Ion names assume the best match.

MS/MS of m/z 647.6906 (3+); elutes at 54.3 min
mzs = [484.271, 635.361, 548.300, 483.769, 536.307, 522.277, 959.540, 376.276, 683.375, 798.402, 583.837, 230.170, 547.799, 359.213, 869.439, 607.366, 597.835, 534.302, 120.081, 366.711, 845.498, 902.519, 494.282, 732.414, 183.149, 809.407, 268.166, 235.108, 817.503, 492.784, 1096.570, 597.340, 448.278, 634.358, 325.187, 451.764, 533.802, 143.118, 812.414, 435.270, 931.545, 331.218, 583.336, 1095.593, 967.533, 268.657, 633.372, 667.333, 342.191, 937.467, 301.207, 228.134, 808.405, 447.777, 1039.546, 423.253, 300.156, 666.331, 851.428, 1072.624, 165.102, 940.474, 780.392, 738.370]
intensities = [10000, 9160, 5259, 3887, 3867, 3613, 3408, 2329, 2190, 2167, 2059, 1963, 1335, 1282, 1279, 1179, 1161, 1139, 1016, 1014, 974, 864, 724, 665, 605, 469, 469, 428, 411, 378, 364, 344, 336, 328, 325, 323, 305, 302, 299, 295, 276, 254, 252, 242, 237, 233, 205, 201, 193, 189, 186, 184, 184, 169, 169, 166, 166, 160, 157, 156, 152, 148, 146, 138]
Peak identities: 376.276 is y1 +K(tmt), 536.307 is y2 +C(cam), 268.657 is y2^2, 683.375 is y3 +F, 342.191 is y3^2, 798.402 is y4 +D, 869.439 is y5 +A, 1039.546 is y7 +GL, 1096.570 is y8 +G, 359.213 is b1 +(tmt)-E, 522.277 is b2 +Y, 635.361 is b3 +L, 732.414 is b4 +P, 845.498 is b5 +I, 902.519 is b6 +G, 959.540 is b7 +G, 1072.624 is b8 +L, 780.392 is y4-18, 851.428 is y5-18, 331.218 is a1, 494.282 is a2, 607.366 is a3, 817.503 is a5, 931.545 is a7, 228.134 is internal IGG, 268.166 is internal PIG, 300.156 is internal LAD, 325.187 is internal PIGG, 120.081 is Imm-F, 230.170 is intact tag
Sequence: (tmt)-EYLPIGGLADFC(cam)K(tmt) (0.99)
Monoisotopic mass: 1940.0483 Da
Bonds covered: 12 of 12
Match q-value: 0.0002
Observed mass: 1940.050 Da
Stretches of unproven order: none

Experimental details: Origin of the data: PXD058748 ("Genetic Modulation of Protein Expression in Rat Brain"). Sample from Rattus norvegicus. Sample details: material: whole brain. Digestion: trypsin. Spectra were acquired by HCD fragmentation; the instrument was Orbitrap Fusion.